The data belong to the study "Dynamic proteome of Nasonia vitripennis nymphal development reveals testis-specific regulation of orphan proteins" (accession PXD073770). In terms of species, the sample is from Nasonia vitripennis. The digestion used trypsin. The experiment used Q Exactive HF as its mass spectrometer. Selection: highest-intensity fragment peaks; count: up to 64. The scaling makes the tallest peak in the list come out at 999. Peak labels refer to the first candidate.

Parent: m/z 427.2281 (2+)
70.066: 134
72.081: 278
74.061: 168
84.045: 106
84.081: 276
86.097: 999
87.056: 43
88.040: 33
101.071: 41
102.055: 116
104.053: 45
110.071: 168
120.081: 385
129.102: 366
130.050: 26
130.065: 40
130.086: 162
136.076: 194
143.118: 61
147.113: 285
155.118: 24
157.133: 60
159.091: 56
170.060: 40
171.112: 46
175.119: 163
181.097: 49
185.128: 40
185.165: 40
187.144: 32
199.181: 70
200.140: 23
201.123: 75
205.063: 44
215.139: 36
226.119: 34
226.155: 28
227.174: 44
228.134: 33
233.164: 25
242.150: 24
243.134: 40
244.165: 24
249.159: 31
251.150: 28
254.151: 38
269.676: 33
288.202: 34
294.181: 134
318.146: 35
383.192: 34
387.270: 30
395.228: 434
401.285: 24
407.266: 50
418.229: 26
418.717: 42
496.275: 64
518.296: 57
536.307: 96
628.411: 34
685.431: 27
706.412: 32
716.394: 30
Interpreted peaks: 147.113 (y1 +K) | 294.181 (y2 +F) | 407.266 (y3 +L) | 536.307 (y4 +E) | 706.412 (y6 +GL) | 205.063 (b2 +M[Oxidation]G) | 318.146 (b3 +L) | 129.102 (y1-H2O) | 130.086 (y1-NH3) | 518.296 (y4-H2O) | 254.151 (b3-CH4SO) | 383.192 (b4-CH4SO) | 496.275 (b5-CH4SO) | 395.228 (prec-CH4SO^2+) | 418.717 (prec-NH3^2+) | 84.045 (Imm-E-H2O) | 84.081 (Imm-K-NH3) | 86.097 (Imm-L/I) | 102.055 (Imm-E) | 104.053 (Imm-M) | 120.081 (Imm-F)
Call: M[Oxidation]GLELFK
Est. probability: 0.99
Calculated mass: 852.4415 Da | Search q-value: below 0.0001 | Protein match: Diacylglycerol kinase (A0A7M7H7D2) | Taxon: Nasonia vitripennis | Observed mass: 852.442 Da | Order not shown by the fragments: none